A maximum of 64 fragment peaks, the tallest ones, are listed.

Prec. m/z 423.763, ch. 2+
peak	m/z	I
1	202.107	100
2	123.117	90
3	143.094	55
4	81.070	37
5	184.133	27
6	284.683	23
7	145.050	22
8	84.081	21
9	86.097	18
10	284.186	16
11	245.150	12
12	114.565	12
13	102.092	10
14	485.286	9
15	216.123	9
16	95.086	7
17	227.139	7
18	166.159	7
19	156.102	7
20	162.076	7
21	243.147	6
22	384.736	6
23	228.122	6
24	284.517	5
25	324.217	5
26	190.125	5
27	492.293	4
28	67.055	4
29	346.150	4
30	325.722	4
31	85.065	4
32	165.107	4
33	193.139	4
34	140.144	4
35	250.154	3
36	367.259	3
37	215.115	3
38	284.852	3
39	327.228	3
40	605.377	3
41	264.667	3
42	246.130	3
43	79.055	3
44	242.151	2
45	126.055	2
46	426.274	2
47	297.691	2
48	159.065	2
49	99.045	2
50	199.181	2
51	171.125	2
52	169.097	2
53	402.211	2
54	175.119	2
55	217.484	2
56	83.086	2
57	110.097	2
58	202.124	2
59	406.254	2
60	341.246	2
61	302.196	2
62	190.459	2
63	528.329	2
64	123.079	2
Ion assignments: y1 +R (175.119), y4 +AVF (492.293), y5 +L (605.377), b3 +GAI (242.151), b5 +LA (426.274), imm. L/I (86.097)
Ranked matches:
* GAILAVFR (highly likely)
Modifications: none
Molecular formula: C40H67N11O9
Calculated monoisotopic mass: 845.5123 Da
Intensity explained: 5%
Source protein: Pyruvate, phosphate dikinase (PPDK, D8LI11)
Organism: Ectocarpus siliculosus
Precursor neutral mass: 845.511 Da

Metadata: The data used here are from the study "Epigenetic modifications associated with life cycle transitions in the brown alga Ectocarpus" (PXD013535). The sample was prepared from Ectocarpus siliculosus. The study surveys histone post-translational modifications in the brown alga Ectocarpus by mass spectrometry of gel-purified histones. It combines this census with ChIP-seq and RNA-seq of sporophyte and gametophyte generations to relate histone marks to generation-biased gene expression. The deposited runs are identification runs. Recorded for this sample: strain: Ec32; material: histones from isolated nuclei; extract: acid-extracted histones, SDS-PAGE gel band, protease digest. The protease used was trypsin. Acquired on Q Exactive HF-X with HCD.